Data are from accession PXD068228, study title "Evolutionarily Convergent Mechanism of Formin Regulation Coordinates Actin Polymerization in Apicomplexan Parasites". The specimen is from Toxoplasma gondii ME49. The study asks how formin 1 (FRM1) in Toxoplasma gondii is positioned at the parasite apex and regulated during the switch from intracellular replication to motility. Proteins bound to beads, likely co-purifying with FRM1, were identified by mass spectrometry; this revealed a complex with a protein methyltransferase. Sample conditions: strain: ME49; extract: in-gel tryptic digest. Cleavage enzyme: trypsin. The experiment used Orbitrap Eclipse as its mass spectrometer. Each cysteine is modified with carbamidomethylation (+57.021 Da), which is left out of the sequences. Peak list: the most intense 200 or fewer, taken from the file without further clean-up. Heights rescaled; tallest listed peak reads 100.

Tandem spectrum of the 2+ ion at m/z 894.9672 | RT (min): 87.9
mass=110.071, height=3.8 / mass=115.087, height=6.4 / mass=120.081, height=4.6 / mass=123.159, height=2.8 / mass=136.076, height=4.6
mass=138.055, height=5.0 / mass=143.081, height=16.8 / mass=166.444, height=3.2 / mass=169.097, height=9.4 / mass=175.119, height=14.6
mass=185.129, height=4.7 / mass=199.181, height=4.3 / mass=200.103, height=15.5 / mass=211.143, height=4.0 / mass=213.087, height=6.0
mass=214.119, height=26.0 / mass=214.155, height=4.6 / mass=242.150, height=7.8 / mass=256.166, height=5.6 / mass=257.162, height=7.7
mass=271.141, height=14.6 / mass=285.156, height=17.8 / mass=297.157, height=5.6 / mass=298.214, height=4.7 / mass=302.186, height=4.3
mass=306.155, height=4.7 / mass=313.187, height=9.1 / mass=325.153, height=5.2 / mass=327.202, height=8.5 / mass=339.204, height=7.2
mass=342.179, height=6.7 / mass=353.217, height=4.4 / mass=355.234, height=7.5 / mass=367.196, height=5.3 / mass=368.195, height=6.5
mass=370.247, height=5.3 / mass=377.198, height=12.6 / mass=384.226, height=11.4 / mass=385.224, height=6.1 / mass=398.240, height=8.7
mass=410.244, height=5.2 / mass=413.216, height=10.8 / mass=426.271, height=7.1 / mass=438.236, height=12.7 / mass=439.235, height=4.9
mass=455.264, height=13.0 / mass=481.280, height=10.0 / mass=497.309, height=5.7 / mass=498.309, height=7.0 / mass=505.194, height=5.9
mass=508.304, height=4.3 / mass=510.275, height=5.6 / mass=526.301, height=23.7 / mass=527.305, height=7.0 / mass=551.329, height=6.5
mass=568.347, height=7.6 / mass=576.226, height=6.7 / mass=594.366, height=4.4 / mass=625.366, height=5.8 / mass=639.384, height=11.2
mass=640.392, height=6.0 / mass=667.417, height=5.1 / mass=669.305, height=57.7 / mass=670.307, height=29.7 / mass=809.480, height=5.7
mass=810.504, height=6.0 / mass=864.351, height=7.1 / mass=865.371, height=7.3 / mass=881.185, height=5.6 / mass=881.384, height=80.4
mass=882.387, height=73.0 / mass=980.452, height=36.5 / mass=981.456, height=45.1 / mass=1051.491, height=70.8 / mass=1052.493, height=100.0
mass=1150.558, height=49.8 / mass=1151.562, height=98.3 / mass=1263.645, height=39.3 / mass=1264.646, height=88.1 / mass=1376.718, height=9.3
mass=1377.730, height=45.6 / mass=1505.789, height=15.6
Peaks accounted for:
* 115.087 = a2
* 136.076 = immonium Y
* 143.081 = b2
* 175.119 = y1
* 200.103 = internal AQ
* 213.087 = internal PD
* 214.119 = b3
* 214.155 = internal QL-CO
* 242.150 = internal QL
* 257.162 = a4
* 271.141 = internal AAQ
* 285.156 = b4
* 313.187 = internal AQL
* 342.179 = internal AAAQ
* 355.234 = internal QLL
* 377.198 = y3
* 384.226 = internal AAQL
* 413.216 = b5
* 426.271 = internal AQLL
* 505.194 = internal PDYE
* 526.301 = b6
* 527.305 = b6 M+1
* 639.384 = b7
* 640.392 = b7 M+1
* 669.305 = y5
* 670.307 = y5 M+1
* 864.351 = y7-NH3
* 881.384 = y7
* 882.387 = y7 M+1
* 980.452 = y8
* 981.456 = y8 M+1
* 1051.491 = y9
* 1150.558 = y10
* 1263.645 = y11
* 1376.718 = y12
Candidate: AAAAQLLVAVPDYEAMR (confidence 0.99)
Modified residues: none
Formula: C79H129N21O24S
Organism: Toxoplasma gondii
Observed mass: 1787.920 Da